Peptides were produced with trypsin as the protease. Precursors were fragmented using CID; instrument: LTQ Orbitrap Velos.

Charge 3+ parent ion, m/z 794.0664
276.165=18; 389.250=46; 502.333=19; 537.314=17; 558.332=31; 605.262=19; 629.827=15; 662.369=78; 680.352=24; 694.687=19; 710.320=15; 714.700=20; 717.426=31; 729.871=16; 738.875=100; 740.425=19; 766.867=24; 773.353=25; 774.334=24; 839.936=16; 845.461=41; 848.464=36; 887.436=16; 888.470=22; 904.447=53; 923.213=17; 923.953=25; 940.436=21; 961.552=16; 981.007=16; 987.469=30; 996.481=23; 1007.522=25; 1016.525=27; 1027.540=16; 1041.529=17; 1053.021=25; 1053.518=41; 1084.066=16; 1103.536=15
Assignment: GYQANASVISADNQLMNTLLTR, probability 90%
Mods: none; Molecular formula: C100H166N30O35S; Monoisotopic mass: 2379.1853 Da; Intensity explained: 46%; Cleavages seen: 10 of 21; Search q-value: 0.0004; Neutral mass: 2379.177 Da; Residues whose order the peaks leave open: G1-Q3, N5-A6, S7-I9, S10-Q14, N17-T18, T21-R22
Annotated peaks: y2 at 276.165; y3 at 389.250; y4 at 502.333; y6 at 717.426; y7 at 848.464; y8 at 961.552; y13(2+) at 738.875; y16(2+) at 888.470; y18(2+) at 981.007; y19(2+) at 1016.525; b6 at 605.262; b9 at 904.447; y13-H2O(2+) at 729.871; y19-H2O(2+) at 1007.522; b8-H2O at 773.353; b8-NH3 at 774.334